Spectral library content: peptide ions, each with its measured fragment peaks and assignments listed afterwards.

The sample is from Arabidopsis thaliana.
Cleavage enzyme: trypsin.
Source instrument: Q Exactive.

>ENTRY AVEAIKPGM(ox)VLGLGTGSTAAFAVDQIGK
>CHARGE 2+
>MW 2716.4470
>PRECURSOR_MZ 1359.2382
mass/charge, height, Annotation
2106.091, 999, y22
2042.094, 910, b22-NH3
1327.237, 817, prec-CH4SO++
371.196, 193, b4
1705.922, 187, y18
2273.196, 186, b24
1592.834, 183, y17
1422.726, 183, y15
1350.230, 144, prec-H2O++
2209.178, 125, 
1117.601, 124, y23++
2158.179, 113, b23
2234.186, 110, y23
2088.082, 104, y22-H2O
1988.059, 96, b21
2059.101, 96, b22
1840.983, 91, b20
484.271, 86, b5
1295.748, 81, b13
2170.186, 74, y23-CH4SO
1085.603, 73, y23-CH4SO++
2024.087, 70, 
560.309, 70, y5
1597.850, 64, b17
1318.222, 63, 
1924.054, 62, b21-CH4SO
730.416, 61, y7
877.484, 60, y8
1125.637, 59, b11
948.526, 59, y9
1769.942, 58, b19
1995.074, 53, 
1661.835, 52, 
2094.151, 51, 
1264.660, 49, y13
1535.816, 47, y16
659.378, 44, y6
1776.971, 44, 
1019.552, 43, y10
1207.641, 41, y12
445.282, 41, y4
1725.899, 41, 
2009.034, 41, y21
1804.977, 38, y19
456.283, 37, a5
428.260, 33, 
1012.552, 33, b10
1789.914, 33, 
1231.734, 31, 
1365.712, 30, y14
1453.809, 29, b15
1257.677, 28, b26++
1229.630, 27, 
1120.603, 26, y11
1274.179, 26, y26++
1510.818, 25, b16
1482.792, 25, 
1053.555, 24, y22++
1546.792, 24, 
1209.666, 24, y25++
812.470, 22, 
642.367, 21, 
1174.633, 19, 
1286.672, 19, 
Match confidence: confident, 99%

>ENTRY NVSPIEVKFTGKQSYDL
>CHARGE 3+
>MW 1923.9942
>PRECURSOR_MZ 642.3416
mass/charge, height, Annotation
856.457, 999, y15++
1186.616, 806, y10
1058.521, 638, y9
812.933, 529, y14++
1285.684, 485, y11
1414.728, 481, y12
911.455, 392, y8
427.220, 372, int SPIE
790.904, 339, 
810.406, 264, y7
747.388, 232, 
1168.605, 225, y10-H2O
526.289, 218, 
1055.523, 201, 
847.445, 194, y15-H2O++
1283.637, 194, 
1527.826, 174, y13
1396.725, 174, y12-H2O
902.495, 156, 
707.862, 150, y12++
927.425, 150, 
542.292, 142, y14+++
1215.674, 139, 
764.416, 132, y13++
608.347, 132, 
439.253, 132, 
1039.548, 130, 
698.864, 127, y12-H2O++
1154.588, 127, 
689.877, 114, 
801.464, 114, 
719.396, 105, 
780.356, 100, 
940.495, 93, 
799.910, 91, 
562.299, 91, 
1197.668, 89, 
651.861, 88, 
733.397, 88, 
599.337, 87, 
1266.654, 84, 
1087.619, 82, 
753.385, 81, y6
498.293, 81, 
783.430, 79, 
593.814, 75, y10++
1302.699, 75, 
772.436, 73, 
1150.592, 70, 
536.272, 70, 
893.446, 70, y8-H2O
845.427, 70, 
654.387, 69, 
804.435, 69, y14-NH3++
679.303, 69, 
901.976, 65, 
756.402, 65, 
724.388, 65, 
781.898, 64, 
675.872, 63, 
544.299, 61, 
665.332, 59, 
649.335, 58, 
625.282, 58, y5
Match confidence: confident, 99%

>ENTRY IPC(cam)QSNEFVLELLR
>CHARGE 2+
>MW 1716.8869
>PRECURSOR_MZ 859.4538
mass/charge, height, Annotation
802.914, 999, y13++
1219.672, 769, y10
1507.764, 738, y12
1347.735, 584, y11
1132.634, 353, y9
1134.579, 232, 
889.555, 209, y7
1330.705, 160, y11-NH3
643.416, 151, y5
742.488, 151, y6
794.411, 142, y13-NH3++
1018.598, 134, y8
1233.649, 129, 
386.147, 109, 
401.293, 86, y3
530.337, 75, y4
987.517, 63, 
731.370, 55, 
874.431, 52, 
850.946, 41, prec-NH3++
586.286, 39, 
515.255, 26, 
499.239, 25, b4
Match confidence: confident, 99%

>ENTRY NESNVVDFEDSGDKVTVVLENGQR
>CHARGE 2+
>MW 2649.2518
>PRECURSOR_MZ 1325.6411
mass/charge, height, Annotation
1566.758, 999, 
1316.626, 400, prec-H2O++
2007.961, 247, y18
1662.802, 228, 
1892.926, 191, y17
2166.038, 161, 
1501.804, 157, y14
2107.021, 136, y19
1616.824, 98, y15
1745.874, 91, y16
1477.818, 83, 
1204.092, 81, y22++
1934.874, 71, b18
1242.720, 69, y11
2177.016, 69, b20
1835.827, 63, b17
1015.557, 63, y9
1635.701, 60, b15
815.439, 52, y7
2291.023, 51, b21
1083.522, 48, 
1809.996, 46, 
1114.630, 39, y10
716.370, 36, y6
1307.623, 35, 
946.972, 32, y17++
1054.016, 31, y19++
1414.763, 31, y13
1149.467, 31, b10
1303.591, 31, 
1989.939, 30, y18-H2O
2047.958, 29, b19
1004.479, 24, y18++
1103.553, 22, y20++
831.904, 21, 
1408.539, 20, b13
758.341, 19, b7
1179.562, 16, 
603.287, 15, y5
914.504, 14, y8
643.305, 14, b6
1335.656, 13, 
783.878, 10, 
Match confidence: confident, 99%